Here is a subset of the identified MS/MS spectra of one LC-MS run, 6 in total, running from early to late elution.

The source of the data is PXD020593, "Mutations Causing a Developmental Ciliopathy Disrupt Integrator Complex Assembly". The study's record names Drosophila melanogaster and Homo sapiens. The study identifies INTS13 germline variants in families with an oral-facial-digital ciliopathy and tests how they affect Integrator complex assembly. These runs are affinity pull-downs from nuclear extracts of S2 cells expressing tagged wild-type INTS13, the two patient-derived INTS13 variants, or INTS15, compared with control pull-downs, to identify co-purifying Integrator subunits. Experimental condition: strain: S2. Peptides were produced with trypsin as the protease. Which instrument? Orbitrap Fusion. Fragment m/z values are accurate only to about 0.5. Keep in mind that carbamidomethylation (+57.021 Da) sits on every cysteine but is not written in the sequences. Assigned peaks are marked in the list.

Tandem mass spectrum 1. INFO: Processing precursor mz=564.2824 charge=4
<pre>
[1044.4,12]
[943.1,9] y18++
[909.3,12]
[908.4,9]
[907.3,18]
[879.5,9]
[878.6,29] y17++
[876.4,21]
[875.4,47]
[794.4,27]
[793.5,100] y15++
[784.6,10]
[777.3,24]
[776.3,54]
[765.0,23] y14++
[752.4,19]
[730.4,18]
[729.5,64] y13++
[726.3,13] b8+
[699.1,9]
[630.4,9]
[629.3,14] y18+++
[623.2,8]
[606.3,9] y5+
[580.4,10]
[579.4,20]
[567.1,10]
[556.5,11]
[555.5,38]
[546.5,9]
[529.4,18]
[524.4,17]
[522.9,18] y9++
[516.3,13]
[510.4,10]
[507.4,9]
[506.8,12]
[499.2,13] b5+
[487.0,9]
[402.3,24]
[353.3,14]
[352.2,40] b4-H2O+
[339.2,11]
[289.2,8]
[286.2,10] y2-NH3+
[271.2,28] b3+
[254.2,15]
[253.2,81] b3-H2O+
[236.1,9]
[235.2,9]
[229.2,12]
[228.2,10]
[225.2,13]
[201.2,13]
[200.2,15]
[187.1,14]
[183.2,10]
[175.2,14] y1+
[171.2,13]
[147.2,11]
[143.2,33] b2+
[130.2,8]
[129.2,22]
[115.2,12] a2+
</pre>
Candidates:
#1 AAQVEGLGAGNELHSDVSESKR	confident
Bonds covered: 10 of 21
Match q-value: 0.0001

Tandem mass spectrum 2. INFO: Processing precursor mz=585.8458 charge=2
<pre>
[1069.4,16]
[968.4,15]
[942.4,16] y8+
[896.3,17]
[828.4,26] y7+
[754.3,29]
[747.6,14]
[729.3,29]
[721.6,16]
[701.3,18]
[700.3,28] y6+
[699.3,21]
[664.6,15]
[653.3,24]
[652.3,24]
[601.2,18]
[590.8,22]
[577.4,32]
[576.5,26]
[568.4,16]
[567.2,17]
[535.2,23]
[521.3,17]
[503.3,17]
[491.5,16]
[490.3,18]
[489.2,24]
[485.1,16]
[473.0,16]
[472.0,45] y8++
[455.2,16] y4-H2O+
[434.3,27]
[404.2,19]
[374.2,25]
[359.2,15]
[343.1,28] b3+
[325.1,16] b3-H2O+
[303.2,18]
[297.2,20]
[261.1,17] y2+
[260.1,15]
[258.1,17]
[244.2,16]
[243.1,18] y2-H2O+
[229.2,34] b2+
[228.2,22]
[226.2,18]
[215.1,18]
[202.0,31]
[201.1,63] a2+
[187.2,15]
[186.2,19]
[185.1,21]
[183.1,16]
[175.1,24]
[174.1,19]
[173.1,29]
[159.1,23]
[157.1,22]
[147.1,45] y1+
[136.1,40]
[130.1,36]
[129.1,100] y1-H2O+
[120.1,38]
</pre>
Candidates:
#1 VENKQVLVNK	confident
Bonds covered: 5 of 9
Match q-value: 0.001

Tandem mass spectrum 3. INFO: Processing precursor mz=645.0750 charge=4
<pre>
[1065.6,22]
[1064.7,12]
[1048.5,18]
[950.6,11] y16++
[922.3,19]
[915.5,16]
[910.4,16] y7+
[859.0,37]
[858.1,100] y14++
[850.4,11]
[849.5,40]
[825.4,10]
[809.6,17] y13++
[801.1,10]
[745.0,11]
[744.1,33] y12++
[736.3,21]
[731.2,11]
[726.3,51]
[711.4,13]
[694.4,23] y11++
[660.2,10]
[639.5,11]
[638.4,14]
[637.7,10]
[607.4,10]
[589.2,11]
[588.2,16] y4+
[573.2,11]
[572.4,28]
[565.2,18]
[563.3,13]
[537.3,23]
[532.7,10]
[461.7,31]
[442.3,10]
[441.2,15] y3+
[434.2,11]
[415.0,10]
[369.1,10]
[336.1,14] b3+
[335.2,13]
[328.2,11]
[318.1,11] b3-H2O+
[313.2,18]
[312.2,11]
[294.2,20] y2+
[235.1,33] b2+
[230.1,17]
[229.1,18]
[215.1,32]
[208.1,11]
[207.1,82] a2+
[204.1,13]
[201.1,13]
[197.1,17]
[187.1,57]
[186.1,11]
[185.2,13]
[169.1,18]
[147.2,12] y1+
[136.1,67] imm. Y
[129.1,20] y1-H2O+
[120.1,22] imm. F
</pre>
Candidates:
#1 AYTIDNANPMVLNHLANHFFFK	confident
Bonds covered: 12 of 21
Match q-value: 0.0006

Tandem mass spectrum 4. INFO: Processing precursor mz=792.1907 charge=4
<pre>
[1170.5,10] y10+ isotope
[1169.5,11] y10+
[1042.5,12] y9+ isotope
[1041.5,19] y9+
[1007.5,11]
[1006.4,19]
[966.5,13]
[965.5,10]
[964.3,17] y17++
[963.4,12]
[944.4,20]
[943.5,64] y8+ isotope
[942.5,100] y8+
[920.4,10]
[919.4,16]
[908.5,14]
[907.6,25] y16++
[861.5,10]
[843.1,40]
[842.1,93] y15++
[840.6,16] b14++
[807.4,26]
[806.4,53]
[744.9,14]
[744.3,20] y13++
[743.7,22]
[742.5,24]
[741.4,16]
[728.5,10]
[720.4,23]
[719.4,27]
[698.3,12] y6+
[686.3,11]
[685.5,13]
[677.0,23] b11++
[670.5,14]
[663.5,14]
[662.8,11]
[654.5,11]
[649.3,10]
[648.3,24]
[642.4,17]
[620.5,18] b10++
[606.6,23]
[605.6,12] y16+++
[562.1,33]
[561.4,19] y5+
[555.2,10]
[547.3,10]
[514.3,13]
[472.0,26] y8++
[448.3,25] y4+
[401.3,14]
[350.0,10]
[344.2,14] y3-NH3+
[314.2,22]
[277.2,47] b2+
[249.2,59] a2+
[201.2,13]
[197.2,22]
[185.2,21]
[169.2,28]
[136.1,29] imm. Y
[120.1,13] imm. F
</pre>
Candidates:
#1 LYVDKKYETVIMPVFGIQVPFHISTIK	confident
Bonds covered: 11 of 26
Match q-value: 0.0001

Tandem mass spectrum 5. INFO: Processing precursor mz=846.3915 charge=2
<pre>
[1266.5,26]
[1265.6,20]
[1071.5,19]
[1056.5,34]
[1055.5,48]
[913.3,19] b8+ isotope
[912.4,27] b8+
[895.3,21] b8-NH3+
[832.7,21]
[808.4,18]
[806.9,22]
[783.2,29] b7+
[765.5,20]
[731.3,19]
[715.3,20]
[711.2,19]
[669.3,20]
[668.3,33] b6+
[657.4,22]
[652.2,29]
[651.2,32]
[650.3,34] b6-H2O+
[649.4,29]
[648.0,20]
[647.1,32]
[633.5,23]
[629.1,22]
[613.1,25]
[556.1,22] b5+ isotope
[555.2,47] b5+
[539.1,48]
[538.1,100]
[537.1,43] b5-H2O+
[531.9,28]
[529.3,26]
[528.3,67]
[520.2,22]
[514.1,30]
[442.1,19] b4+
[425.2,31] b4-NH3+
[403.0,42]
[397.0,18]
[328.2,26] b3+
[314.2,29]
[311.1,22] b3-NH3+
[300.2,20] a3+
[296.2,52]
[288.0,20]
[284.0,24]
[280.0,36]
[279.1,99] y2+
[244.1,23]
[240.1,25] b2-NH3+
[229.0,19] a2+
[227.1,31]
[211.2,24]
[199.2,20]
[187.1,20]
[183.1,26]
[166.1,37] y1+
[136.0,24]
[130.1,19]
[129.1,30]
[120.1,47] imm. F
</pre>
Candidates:
#1 QQANILDEGDDDVLF	confident
Bonds covered: 8 of 14
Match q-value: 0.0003

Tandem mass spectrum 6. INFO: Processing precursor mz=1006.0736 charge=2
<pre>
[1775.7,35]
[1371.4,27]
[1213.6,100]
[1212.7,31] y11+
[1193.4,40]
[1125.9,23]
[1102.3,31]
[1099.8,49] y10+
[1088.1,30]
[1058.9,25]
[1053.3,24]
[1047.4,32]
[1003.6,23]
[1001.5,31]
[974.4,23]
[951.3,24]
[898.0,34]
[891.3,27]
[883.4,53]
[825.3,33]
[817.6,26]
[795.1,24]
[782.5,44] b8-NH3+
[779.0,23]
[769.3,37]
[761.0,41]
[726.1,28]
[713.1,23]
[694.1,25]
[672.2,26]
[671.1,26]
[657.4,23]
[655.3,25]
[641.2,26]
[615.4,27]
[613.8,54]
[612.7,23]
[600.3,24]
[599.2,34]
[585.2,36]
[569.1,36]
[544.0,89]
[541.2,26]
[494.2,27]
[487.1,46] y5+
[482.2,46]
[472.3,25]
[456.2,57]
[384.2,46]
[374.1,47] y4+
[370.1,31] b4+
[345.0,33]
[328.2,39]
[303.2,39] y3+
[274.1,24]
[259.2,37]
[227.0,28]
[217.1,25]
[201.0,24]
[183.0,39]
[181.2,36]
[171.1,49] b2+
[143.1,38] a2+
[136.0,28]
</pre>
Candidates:
#1 AVAQMANLLAEWLILAGVK	confident
Bonds covered: 7 of 18
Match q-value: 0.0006